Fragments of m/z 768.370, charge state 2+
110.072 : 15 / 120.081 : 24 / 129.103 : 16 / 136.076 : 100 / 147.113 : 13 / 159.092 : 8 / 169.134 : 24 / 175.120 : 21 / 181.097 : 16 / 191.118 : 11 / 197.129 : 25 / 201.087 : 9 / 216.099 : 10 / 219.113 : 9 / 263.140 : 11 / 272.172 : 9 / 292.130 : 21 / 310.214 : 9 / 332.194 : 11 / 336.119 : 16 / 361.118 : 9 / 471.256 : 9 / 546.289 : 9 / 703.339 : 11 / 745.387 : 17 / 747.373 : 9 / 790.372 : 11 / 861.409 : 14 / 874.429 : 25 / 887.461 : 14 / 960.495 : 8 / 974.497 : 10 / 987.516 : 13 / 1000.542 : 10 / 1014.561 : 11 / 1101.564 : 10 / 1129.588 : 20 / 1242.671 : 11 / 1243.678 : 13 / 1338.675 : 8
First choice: DGYAELNNLDVNAK
Confidence in the match: near certain, 99%
Modified residues: none; Calculated monoisotopic mass: 1534.7264 Da; Share of listed intensity explained: 37%; Backbone bonds with an ion: 7 of 13; Residues the ladder does not order: D1-Y3, N7-L9, D10-V11, N12-A13
Fragment annotation:
- y1-H2O, 129.103
- Imm-Y, 136.076
- y1, 147.113
- internal GYA, 292.130
- y3, 332.194
- b3, 336.119
- y5, 546.289
- y8, 887.461
- y9, 1000.542
- y10, 1129.588

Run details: Protein cleavage by trypsin. MS/MS acquired on Q Exactive.